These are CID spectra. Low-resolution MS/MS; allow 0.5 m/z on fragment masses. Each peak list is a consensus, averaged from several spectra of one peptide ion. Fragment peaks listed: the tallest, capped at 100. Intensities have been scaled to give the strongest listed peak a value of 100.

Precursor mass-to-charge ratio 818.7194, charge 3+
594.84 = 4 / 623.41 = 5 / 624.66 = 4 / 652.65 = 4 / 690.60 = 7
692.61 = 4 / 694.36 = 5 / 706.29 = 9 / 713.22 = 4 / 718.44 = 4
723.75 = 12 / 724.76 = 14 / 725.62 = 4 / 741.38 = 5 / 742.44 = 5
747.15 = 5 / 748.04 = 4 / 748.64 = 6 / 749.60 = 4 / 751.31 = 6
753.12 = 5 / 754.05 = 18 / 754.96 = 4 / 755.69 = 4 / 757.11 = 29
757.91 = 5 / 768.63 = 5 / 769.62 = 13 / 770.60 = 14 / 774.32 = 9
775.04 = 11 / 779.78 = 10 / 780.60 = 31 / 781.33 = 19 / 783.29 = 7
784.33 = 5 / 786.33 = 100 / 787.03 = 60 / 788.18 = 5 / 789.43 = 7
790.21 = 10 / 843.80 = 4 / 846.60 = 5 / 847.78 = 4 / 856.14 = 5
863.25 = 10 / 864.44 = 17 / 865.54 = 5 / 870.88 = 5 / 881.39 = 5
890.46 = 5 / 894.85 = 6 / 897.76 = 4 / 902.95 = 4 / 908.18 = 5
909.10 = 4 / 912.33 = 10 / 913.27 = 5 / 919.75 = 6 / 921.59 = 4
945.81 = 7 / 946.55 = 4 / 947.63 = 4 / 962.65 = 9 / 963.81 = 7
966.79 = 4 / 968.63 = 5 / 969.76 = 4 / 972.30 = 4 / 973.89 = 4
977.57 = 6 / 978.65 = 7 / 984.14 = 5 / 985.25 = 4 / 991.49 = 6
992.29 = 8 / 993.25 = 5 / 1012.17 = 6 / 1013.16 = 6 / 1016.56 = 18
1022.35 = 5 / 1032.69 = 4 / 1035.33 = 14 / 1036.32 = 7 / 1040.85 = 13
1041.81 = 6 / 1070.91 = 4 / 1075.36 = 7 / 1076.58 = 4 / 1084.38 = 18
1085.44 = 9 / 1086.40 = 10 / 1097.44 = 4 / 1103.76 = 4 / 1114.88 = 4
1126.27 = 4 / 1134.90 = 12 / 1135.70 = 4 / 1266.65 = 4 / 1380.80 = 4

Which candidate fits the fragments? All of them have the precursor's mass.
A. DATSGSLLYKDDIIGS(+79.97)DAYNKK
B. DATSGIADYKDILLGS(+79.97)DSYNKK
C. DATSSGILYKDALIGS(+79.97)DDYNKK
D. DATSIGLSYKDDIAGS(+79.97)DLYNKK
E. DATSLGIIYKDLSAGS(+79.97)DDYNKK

A, which is DATSGSLLYKDDIIGS(+79.97)DAYNKK.

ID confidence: 99%
Identified fragments: 623.41 -> y5, 774.32 -> y13²⁺, 912.33 -> y15²⁺, 1040.85 -> y18²⁺, 1084.38 -> y19²⁺, 1134.90 -> y20²⁺, 780.60 -> y21³⁺, 1266.65 -> b12, 864.44 -> y8-H3PO4, 977.57 -> y9-H3PO4, 863.25 -> y15-H3PO4²⁺, 1035.33 -> y19-H3PO4²⁺, 786.33 -> precursor-H3PO4³⁺, 865.54 -> y8-H3PO4 M+1